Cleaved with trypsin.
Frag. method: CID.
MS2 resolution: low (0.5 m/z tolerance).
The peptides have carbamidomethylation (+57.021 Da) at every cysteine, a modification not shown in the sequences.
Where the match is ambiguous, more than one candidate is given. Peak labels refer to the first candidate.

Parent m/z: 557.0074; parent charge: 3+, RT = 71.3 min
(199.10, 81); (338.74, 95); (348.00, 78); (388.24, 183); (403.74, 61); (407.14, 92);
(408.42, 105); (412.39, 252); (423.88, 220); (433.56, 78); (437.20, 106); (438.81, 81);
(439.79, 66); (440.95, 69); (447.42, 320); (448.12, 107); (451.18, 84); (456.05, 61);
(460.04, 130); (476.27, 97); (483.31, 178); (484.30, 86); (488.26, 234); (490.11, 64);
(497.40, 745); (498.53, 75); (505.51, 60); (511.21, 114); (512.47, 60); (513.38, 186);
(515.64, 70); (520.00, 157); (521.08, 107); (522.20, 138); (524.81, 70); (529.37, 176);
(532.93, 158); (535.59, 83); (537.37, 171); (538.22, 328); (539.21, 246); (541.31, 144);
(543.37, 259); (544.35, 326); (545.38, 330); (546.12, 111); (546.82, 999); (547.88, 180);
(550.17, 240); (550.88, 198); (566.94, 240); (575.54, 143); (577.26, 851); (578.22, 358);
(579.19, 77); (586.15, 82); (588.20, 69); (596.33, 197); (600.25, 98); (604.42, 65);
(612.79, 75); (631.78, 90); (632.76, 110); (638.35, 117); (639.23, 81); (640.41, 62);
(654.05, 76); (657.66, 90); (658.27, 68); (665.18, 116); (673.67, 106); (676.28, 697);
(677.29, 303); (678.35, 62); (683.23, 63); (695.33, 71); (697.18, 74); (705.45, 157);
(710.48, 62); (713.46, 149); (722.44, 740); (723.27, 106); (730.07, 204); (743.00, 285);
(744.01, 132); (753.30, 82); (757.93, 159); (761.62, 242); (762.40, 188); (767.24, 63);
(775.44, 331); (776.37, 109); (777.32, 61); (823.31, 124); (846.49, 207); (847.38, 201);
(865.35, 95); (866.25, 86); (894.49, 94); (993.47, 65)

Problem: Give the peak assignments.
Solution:
  407.14 y3 +FLK
  577.26 y5 +GI
  676.28 y6 +V
  338.74 y6^2
  775.44 y7 +V
  846.49 y8 +A
  423.88 y8^2
  743.00 y14^2
  538.22 b5
  823.31 b8 +DGI
  412.39 b8^2
  894.49 b9 +A
  447.42 b9^2
  993.47 b10 +V
  497.40 b10^2
  546.82 b11^2 +V
  575.54 b12^2 +G
  631.78 b13^2 +I
  705.45 b14^2 +F
  658.27 y6-18
  578.22 y5 M+1
  677.29 y6 M+1
  776.37 y7 M+1

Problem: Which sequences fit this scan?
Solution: ALKQPDGIAVVGIFLK [very strong, 99%]

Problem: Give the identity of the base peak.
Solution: The ion observed at m/z 546.82 is b11^2. It represents the first 11 residues (ALKQPDGIAVV), charge 2+.

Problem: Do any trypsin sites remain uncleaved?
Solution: Yes; the enzyme missed 1, after K3.

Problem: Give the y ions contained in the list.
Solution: y3, y5, y6, y7, y8 and y14.

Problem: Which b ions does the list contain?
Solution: b5, b8, b9, b10, b11, b12, b13 and b14.